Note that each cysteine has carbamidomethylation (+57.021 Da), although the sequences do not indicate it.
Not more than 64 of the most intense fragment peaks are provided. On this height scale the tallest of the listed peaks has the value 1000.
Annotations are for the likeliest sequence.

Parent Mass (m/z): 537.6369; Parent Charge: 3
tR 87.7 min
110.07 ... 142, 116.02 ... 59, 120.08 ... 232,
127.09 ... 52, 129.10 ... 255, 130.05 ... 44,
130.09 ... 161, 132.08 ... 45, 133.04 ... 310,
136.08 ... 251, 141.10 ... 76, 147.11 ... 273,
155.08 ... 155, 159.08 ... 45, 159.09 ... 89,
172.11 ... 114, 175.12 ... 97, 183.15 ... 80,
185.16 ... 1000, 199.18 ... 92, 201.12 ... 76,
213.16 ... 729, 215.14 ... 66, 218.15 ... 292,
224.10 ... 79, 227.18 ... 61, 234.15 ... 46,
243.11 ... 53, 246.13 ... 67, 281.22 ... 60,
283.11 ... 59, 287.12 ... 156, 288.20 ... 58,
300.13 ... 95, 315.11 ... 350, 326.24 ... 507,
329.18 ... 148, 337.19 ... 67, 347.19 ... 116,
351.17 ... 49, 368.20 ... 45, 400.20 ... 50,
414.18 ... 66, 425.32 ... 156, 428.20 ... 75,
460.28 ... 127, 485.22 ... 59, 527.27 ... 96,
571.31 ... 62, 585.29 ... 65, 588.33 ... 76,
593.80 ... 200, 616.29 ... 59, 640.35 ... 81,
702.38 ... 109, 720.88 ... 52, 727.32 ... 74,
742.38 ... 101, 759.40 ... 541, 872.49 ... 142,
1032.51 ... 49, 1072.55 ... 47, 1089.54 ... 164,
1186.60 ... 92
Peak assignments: 147.11 y(1) +K, 218.15 y(2) +A, 347.19 y(3) +E, 460.28 y(4) +L, 588.33 y(5) +Q, 702.38 y(6) +N, 759.40 y(7) +G, 872.49 y(8) +L, 1032.51 y(9) +C, 1089.54 y(10) +G, 1186.60 y(11) +P, 593.80 y(11)++, 213.16 b(2) +VI, 326.24 b(3) +L, 425.32 b(4) +V, 129.10 y(1)-H2O, 130.09 y(1)-NH3, 201.12 y(2)-NH3, 329.18 y(3)-H2O, 571.31 y(5)-NH3, 742.38 y(7)-NH3, 585.29 y(11)-NH3++, 185.16 a(2), 127.09 PG-CO internal, 155.08 PG internal, 199.18 IL-CO internal, 227.18 IL internal, 243.11 NQ internal, 300.13 GNQ internal, 315.11 PGC internal, 414.18 VPGC internal, 428.20 PGCL internal, 133.04 immonium C(cam)
First choice: VILVPGCLGNQLEAK
Estimated probability: 99%
Mass error: +1.7 ppm | Share of listed intensity explained: 73% | Taxon: Homo sapiens | Neutral mass: 1609.889 Da | Residues the ladder does not order: V1-I2

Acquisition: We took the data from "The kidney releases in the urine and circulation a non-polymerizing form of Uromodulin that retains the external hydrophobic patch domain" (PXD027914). Sample species: Homo sapiens. The sample: material: urine; method: Orbitrap Exploris 480, FAIMS 3 compensation voltages, 180 min gradient. The digestion used trypsin. Which fragmentation method? HCD.